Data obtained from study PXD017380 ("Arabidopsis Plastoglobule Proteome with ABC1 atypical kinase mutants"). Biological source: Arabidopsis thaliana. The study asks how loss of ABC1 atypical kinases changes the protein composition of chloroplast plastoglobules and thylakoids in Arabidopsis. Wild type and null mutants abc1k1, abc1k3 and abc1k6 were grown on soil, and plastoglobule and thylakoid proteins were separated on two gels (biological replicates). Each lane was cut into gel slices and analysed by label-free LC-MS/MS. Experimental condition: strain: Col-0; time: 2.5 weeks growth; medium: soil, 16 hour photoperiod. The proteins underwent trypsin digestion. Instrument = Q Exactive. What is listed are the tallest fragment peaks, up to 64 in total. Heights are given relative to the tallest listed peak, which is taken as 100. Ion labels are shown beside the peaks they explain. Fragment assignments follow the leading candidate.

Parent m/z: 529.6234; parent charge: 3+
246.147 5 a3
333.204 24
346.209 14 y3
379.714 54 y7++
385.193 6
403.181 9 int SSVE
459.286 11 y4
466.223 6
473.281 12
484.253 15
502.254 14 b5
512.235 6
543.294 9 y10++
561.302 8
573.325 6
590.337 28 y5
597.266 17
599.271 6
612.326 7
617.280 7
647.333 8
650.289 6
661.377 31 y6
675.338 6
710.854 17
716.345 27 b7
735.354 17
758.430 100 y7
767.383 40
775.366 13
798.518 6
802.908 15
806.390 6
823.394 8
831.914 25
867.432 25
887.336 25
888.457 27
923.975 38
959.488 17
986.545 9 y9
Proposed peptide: VSSVEVDLPAMLAQK
Match probability: 99%
Modified residues: none; Theoretical neutral mass: 1585.8385 Da; Matched intensity: 43%; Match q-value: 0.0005; Precursor neutral mass: 1585.848 Da; Order not fixed by the main ion series: V1-E5, A13-K15